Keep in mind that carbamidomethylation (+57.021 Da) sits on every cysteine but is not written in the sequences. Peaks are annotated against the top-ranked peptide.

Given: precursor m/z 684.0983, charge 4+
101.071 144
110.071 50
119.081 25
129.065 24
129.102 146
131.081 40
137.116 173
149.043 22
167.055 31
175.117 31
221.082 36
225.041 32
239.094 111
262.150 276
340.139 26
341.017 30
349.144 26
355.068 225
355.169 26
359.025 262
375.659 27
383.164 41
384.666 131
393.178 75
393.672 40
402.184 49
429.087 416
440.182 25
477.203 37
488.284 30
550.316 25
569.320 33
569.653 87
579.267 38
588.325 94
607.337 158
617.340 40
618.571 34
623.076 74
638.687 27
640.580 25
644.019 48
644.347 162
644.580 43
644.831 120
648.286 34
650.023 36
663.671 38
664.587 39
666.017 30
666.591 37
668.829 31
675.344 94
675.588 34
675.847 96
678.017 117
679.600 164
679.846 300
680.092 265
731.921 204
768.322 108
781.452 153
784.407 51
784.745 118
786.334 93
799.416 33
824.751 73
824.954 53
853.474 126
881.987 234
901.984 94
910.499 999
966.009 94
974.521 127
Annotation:
175.117 y1
262.150 y2
579.267 y5
617.340 y10^2+
731.921 y12^2+
488.284 y12^3+
781.452 y13^2+
824.954 y14^2+
550.316 y14^3+
853.474 y15^2+
569.320 y15^3+
881.987 y16^2+
588.325 y16^3+
910.499 y17^2+
607.337 y17^3+
974.521 y18^2+
650.023 y18^3+
784.407 y22^3+
644.580 y24^4+
383.164 b4
786.334 b8
393.672 b8^2+
824.751 b24^3+
901.984 y17-NH3^2+
966.009 y18-NH3^2+
768.322 b8-H2O
384.666 b8-H2O^2+
477.203 b10-H2O^2+
131.081 a2
355.169 a4
679.600 precursor-H2O^4+
679.846 precursor-NH3^4+
101.071 Q immonium
110.071 H immonium
644.831 y24^4+ M+1
680.092 precursor-NH3^4+ M+1
784.745 y22^3+ M+1
Leading candidate: ASSHSSQTQGGGSVTKKRKLESTESR [90%]
Mods: none
Formula: C109H189N39O43
Theoretical neutral mass: 2732.3801 Da
Share of listed intensity explained: 63%
Backbone bonds with an ion: 13 of 25
From protein: Prelamin-A/C (LMNA, P02545)
Residues: 402-427
Order not shown by the fragments: A1-S2, S3-H4, S5-T8, T15-K16, K17-E21, S22-E24

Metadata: Species of origin: Homo sapiens. Sample details: material: cell lysate; method: SILAC, Q Exactive; silac pair: MCF-10A vs MCF-7. Enzymatic digestion was performed using trypsin. Precursors were fragmented using HCD.